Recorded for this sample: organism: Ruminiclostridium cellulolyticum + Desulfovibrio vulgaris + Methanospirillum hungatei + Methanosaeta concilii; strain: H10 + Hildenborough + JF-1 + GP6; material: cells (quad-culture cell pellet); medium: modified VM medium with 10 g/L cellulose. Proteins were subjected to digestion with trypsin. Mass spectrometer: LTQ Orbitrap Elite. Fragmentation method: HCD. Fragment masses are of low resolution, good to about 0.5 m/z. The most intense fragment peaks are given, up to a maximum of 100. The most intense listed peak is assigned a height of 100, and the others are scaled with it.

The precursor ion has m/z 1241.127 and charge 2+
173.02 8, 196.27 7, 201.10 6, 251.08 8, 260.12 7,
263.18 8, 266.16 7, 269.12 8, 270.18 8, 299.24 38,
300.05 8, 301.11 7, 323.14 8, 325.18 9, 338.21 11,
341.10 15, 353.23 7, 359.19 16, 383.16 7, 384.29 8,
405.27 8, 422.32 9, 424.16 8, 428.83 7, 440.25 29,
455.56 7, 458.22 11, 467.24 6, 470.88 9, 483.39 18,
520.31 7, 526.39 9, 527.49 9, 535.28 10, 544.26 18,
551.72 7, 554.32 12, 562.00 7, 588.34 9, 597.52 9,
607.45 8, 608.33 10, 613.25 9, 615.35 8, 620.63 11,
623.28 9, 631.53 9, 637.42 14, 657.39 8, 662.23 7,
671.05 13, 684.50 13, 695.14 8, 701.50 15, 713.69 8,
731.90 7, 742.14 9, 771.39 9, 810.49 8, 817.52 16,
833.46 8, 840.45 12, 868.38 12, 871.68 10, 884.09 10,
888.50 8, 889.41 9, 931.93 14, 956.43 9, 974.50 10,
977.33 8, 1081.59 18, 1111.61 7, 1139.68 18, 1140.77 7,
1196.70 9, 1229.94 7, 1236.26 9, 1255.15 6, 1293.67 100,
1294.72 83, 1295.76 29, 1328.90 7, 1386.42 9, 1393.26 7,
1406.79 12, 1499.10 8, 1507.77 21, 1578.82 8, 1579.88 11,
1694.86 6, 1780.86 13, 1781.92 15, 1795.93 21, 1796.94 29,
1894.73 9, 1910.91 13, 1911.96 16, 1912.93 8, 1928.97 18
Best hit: GIQIAAFSDATIPDITTEAVEYR
ID confidence: 0.99
Molecular formula: C110H173N27O38; Bonds covered: 13 of 22; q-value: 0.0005; Source protein: Phage tail region protein (Ccel_1502, B8I228); Location: 21-43; Precursor neutral mass: 2480.239 Da; Specificity: one end was not made by the enzyme; Residues whose order the peaks leave open: G1-Q3, I4-A5, S8-D9, I15-E18, A19-V20, Y22-R23
Peak annotations:
mz,ion
338.21,y_2
467.24,y_3
637.42,y_5
1081.59,y_9
1196.70,y_10
1293.67,y_11
1406.79,y_12
1507.77,y_13
1578.82,y_14
1780.86,y_16
299.24,b_3
483.39,b_5
554.32,b_6
701.50,b_7
974.50,b_10
1910.91,y_17-NH3
684.50,b_7-NH3
771.39,b_8-NH3
384.29,a_4
526.39,a_6
1294.72,y_11+i
1781.92,y_16+i
1911.96,y_17-NH3+i